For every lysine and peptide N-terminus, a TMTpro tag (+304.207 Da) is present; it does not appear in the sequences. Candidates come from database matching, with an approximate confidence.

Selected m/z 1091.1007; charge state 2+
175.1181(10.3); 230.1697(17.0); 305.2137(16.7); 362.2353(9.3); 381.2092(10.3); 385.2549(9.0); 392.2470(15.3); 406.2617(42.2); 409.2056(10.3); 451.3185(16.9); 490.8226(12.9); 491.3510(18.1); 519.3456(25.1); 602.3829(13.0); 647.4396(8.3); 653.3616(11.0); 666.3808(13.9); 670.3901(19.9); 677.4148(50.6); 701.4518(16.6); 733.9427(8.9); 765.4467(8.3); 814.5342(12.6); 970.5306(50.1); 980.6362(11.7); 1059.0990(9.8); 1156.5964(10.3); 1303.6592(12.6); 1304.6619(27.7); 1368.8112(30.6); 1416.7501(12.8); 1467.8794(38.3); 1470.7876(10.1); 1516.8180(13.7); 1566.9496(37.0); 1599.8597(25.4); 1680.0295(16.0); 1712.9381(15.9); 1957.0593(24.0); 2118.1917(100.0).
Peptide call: TIM[Oxidation]VLFADQATPTSPIR
Confidence: 99%
Mods: oxidation on M3; Molecular formula: C91[13C]7H162N22[15N]2O29S; Monoisotopic mass: 2180.1836 Da; Explained intensity: 38%; Backbone bonds with an ion: 10 of 16; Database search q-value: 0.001; Protein match: Filamin-A (Flna, Q8BTM8); Precursor neutral mass: 2180.187 Da; Termini: one end was not made by the enzyme; Residues the ladder does not order: A7-D8, Q9-T11, P12-S14, P15-I16
Fragment annotation: 175.1181 is y1+, 305.2137 is intact tag, 385.2549 is y3+, 406.2617 is b1+, 491.3510 is a2+, 519.3456 is b2+, 602.3829 is b3-CH4SO+, 653.3616 is y6-NH3+, 666.3808 is b3+, 670.3901 is y6+, 701.4518 is b4-CH4SO+, 765.4467 is b4+, 814.5342 is b5-CH4SO+, 970.5306 is y9+, 1059.0990 is p-CH4SO++, 1156.5964 is y11+, 1303.6592 is y12+, 1416.7501 is y13+

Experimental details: The sample material stems from Mus musculus. Digestion was done with trypsin. Note that the instrument was Orbitrap Fusion Lumos.